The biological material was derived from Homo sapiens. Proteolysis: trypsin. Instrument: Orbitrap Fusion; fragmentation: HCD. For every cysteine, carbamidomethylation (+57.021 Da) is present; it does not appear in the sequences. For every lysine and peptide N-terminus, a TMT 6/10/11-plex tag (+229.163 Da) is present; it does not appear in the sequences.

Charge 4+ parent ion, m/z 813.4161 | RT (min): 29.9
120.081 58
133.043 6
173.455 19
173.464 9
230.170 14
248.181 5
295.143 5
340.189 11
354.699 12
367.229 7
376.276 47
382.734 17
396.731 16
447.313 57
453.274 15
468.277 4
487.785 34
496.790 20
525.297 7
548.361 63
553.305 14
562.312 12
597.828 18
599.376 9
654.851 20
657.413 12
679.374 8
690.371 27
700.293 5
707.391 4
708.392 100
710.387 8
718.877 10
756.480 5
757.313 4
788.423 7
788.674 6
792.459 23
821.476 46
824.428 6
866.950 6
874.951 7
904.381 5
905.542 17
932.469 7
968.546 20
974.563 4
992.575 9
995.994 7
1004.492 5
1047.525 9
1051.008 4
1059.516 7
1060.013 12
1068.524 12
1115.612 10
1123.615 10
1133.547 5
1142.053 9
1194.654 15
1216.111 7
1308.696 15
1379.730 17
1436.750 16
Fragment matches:
  120.081 F immonium
  133.043 C(cam) immonium
  230.170 cleaved tag
  295.143 internal FF
  340.189 b5(2+)
  354.699 y4(2+)
  367.229 b1
  376.276 y1
  396.731 b6(2+)
  447.313 y2
  453.274 b7(2+)
  468.277 b2
  487.785 b8-H2O(2+)
  496.790 b8(2+)
  525.297 b3
  548.361 y3
  553.305 b9-H2O(2+)
  562.312 b9(2+)
  597.828 b10(2+)
  654.851 b11(2+)
  679.374 b5
  690.371 b12(2+)
  708.392 y4
  718.877 b13(2+)
  792.459 b6
  821.476 y5
  824.428 b15(2+)
  874.951 b16(2+)
  905.542 b7
  932.469 b17(2+)
  968.546 y6
  974.563 b8-H2O
  992.575 b8
  1004.492 b19(2+)
  1059.516 b20-H2O(2+)
  1060.013 b20-NH3(2+)
  1068.524 b20(2+)
  1115.612 y7
  1123.615 b9
  1133.547 b21-NH3(2+)
  1142.053 b21(2+)
  1194.654 b10
  1308.696 b11
  1379.730 b12
  1436.750 b13
Likeliest peptide: HTGPGILSMANAGPNTN[Deamidated]GSQFFICTAK
Confidence: 98%
Other contenders: nothing close
Chemical formula: C136[13C]8H226N36[15N]2O43S2 | Calculated monoisotopic mass: 3249.6316 Da | Explained intensity: 85% | Backbone bonds with an ion: 23 of 26 | From protein: Peptidyl-prolyl cis-trans isomerase A (PPIA, P62937) | Location: 92-118 | Species: Homo sapiens | Precursor neutral mass: 3249.635 Da | Residues whose order the peaks leave open: P4-G5, P14-N15, G18-S19